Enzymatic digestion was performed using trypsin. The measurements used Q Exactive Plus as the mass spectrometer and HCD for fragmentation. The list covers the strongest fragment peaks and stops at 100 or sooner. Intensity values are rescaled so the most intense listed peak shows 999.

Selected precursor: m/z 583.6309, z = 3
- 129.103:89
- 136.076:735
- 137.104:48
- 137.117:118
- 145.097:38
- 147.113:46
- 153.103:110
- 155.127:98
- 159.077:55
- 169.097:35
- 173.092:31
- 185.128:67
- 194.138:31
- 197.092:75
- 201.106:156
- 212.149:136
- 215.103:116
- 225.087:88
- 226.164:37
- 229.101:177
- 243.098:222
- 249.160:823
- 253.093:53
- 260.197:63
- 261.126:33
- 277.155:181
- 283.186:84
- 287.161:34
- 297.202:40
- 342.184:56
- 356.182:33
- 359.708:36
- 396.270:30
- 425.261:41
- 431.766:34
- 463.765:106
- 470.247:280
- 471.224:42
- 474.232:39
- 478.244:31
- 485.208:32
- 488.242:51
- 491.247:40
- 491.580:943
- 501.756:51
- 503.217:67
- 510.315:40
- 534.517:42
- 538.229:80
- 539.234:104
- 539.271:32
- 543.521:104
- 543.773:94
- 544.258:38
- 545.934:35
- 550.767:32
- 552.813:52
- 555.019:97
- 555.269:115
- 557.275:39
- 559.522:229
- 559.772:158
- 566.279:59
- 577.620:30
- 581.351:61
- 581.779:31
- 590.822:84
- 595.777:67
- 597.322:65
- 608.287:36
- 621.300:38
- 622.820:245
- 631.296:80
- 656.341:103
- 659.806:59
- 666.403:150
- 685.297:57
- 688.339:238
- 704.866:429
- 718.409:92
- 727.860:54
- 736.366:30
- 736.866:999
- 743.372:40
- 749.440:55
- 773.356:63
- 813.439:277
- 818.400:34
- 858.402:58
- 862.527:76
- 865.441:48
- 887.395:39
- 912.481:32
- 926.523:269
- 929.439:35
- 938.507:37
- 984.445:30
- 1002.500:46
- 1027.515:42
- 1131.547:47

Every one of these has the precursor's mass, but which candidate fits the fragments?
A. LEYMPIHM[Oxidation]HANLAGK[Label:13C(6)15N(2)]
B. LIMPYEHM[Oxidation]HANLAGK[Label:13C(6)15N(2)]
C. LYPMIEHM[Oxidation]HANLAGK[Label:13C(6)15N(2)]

LYPMIEHM[Oxidation]HANLAGK[Label:13C(6)15N(2)], option C. Matched b and y ions by option: 12 for A, 14 for B and 18 for C.

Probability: 99%
Peaks accounted for: 136.076 (imm Y) | 137.117 (y1-H2O) | 155.127 (y1) | 194.138 (y2-H2O) | 212.149 (y2) | 249.160 (a2) | 277.155 (b2) | 283.186 (y3) | 342.184 (internal PMI) | 359.708 (y7^2+) | 396.270 (y4) | 471.224 (internal PMIE) | 491.580 (y13^3+) | 501.756 (y9^2+) | 510.315 (y5) | 545.934 (y14^3+) | 557.275 (y10-H2O^2+) | 566.279 (y10^2+) | 577.620 (parent-H2O^3+) | 581.351 (y6) | 590.822 (y11-CH4SO^2+) | 608.287 (internal PMIEH) | 622.820 (y11^2+) | 656.341 (y12-CH4SO^2+) | 688.339 (y12^2+) | 704.866 (y13-CH4SO^2+) | 718.409 (y7) | 727.860 (y13-H2O^2+) | 736.866 (y13^2+) | 818.400 (y14^2+) | 865.441 (y8) | 938.507 (y9-CH4SO) | 1002.500 (y9) | 1131.547 (y10)